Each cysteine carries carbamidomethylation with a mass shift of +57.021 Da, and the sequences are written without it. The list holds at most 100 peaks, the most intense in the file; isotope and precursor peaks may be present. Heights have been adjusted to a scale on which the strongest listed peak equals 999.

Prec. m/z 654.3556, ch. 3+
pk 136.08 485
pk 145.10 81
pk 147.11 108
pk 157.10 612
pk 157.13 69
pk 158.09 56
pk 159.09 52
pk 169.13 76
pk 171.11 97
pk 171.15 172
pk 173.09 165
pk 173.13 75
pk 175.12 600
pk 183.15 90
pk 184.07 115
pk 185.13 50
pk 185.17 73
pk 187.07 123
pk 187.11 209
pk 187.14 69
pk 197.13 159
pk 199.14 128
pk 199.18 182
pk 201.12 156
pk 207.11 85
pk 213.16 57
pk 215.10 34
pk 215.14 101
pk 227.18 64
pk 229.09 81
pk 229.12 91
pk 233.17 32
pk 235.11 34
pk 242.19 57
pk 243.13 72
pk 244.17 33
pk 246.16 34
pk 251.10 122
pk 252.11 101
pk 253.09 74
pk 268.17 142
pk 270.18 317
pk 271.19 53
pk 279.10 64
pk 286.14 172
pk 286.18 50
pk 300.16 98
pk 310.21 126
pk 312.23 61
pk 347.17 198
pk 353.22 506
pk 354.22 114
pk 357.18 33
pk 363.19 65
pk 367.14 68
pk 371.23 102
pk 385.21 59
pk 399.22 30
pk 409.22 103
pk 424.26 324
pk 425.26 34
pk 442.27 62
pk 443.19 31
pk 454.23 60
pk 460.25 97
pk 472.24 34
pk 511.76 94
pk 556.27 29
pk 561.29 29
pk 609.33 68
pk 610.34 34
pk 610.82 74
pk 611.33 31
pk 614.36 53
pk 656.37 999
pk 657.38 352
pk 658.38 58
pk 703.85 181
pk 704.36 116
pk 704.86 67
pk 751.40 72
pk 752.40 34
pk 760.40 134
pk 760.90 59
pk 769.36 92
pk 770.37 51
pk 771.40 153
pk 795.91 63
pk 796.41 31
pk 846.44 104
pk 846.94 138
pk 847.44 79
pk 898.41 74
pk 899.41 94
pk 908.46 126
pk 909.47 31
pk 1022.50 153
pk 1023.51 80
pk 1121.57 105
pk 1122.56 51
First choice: [Carbamyl]-LITAIGEVVNHDPVIGDR (0.90)
Molecular formula: C85H141N25O28
Calculated mass: 1960.0378 Da
Bonds covered: 14 of 17
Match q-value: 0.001
Measured neutral mass: 1960.045 Da
Stretches of unproven order: G6-E7, P13-V14, G16-D17
Fragment matches:
145.10 internal-TA-28
157.10 b1
157.13 internal-AI-28
158.09 y1-17
169.13 internal-PV-28
171.11 internal-IG
171.15 internal-VV-28
173.09 internal-TA
175.12 y1
185.13 internal-AI
185.17 internal-VI-28
187.07 internal-GE
187.14 internal-IT-28
197.13 internal-PV
199.14 internal-VV
201.12 internal-EV-28
213.16 internal-VI
215.14 internal-IT
229.12 internal-EV
242.19 a2
252.11 internal-NH
253.09 internal-HD
268.17 internal-ITA-18
270.18 b2
271.19 b2+i
286.14 internal-GEV
286.18 internal-ITA
300.16 internal-IGE
310.21 internal-PVI
347.17 y3
353.22 b3-18
354.22 b3-18+i
367.14 internal-NHD
371.23 b3
385.21 internal-GEVV
399.22 internal-IGEV
424.26 b4-18
425.26 b4-18+i
442.27 b4
460.25 y4
511.76 y9^2
561.29 y10^2
610.82 y11^2
656.37 y6
657.38 y6+i
658.38 y6+2i
703.85 y13^2
704.36 y13^2+i
704.86 y13^2+2i
751.40 b14^2
760.40 y14^2
760.90 y14^2+i
771.40 y7
795.91 y15^2
796.41 y15^2+i
846.44 y16^2
846.94 y16^2+i
847.44 y16^2+2i
908.46 y8
909.47 y8+i
1022.50 y9
1023.51 y9+i
1121.57 y10

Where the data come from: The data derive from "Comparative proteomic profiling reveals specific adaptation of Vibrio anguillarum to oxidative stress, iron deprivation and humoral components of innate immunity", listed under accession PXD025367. Sample details: organism: Vibrio anguillarum. Proteolytic enzyme: trypsin. Fragment spectra were generated by HCD and measured on Q Exactive.